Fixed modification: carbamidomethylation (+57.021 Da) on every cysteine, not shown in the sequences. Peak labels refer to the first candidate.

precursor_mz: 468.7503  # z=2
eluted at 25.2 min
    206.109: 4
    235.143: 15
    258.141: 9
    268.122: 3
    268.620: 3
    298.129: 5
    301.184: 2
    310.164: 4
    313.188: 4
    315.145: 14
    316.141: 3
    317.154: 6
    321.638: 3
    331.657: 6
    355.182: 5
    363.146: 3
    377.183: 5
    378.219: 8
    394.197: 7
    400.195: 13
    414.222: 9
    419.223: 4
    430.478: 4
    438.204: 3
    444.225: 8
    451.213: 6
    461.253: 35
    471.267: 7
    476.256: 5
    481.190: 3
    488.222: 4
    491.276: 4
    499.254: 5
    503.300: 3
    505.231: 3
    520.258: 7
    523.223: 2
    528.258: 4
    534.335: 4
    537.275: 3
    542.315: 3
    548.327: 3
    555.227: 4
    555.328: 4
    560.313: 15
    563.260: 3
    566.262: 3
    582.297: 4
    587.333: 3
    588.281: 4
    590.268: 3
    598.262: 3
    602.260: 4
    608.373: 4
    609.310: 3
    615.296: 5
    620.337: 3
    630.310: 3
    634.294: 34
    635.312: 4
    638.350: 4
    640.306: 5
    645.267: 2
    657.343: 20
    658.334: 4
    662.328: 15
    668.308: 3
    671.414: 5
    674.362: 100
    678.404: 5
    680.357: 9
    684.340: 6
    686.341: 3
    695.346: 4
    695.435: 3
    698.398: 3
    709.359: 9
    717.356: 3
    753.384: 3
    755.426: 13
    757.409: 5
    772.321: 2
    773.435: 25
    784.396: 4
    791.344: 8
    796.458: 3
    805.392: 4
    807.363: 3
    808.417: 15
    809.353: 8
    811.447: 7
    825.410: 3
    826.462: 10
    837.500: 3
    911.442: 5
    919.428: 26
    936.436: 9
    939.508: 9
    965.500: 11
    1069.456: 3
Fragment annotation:
* 461.253 = y3
* 560.313 = y4
* 674.362 = y5
* 773.435 = y6
* 377.183 = b3
* 476.256 = b4
* 662.328 = b5
* 258.141 = y2-NH3
* 444.225 = y3-NH3
* 657.343 = y5-NH3
* 235.143 = a2
* 313.188 = int VNV
* 528.258 = int NVWQ
Sequence: YVNVWQK
Posterior probability: 98%
Also possible: none
Mods: none; Calculated monoisotopic mass: 935.4865 Da; Precursor mass error: -0.5 ppm; Share of listed intensity explained: 35%; Backbone bonds with an ion: 5 of 6; Source protein: Glutamine cyclotransferase (BKM63_22030, A0A1J7CDB0); Protein's organism: Flavobacterium johnsoniae; Neutral mass: 935.486 Da; Specificity: one end was not made by the enzyme; Residues whose order the peaks leave open: Q6-K7

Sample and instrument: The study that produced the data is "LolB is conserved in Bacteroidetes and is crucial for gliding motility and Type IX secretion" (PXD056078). Sample: Flavobacterium johnsoniae. Enzymatic digestion was performed using trypsin. The data come from timsTOF Pro.